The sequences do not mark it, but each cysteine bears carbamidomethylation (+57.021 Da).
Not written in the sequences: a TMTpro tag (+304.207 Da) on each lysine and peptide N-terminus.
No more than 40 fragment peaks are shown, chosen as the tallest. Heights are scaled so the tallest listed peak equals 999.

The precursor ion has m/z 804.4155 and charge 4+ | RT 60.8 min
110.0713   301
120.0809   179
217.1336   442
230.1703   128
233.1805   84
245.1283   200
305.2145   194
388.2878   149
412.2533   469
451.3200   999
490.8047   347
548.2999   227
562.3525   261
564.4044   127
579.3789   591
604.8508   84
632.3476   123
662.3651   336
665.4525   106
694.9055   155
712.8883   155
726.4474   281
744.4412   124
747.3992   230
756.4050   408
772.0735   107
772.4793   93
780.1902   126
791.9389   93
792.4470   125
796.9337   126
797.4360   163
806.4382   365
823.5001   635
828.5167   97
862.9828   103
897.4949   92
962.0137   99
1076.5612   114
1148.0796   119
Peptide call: QDKPMDTS(ph)VLSEEGGEPFQK
Probability correct: 70%
Other contenders: QDKPMDTSVLS(ph)EEGGEPFQK (10%); QDKPMDT(ph)SVLSEEGGEPFQK (5%)
The fragments leave the site open.
Peak assignments (best match):
451.3200: y1
579.3789: y2
726.4474: y3
823.5001: y4
412.2533: y4++
548.2999: b2
490.8047: b3++
604.8508: b5++
662.3651: b6++
712.8883: b7++
562.3525: y2-NH3
747.3992: b8-H3PO4++
796.9337: b9-H3PO4++
217.1336: internal-PF-CO
245.1283: internal-PF
120.0809: F immonium
305.2145: intact tag
797.4360: b9-H3PO4++ isotope

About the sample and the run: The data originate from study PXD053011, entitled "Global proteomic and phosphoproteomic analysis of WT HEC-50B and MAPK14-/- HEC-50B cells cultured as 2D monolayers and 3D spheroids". The sample was obtained from Homo sapiens. Recorded for this sample: strain: HEC-50B; material: cells; time: 12 days culture; extract: phosphopeptides (Fe-NTA enrichment); mixed conditions: wild type and MAPK14 knockout, 2D monolayer and 3D spheroid; fraction: 4. Cleaved with trypsin. These are HCD spectra acquired on Orbitrap Exploris 480.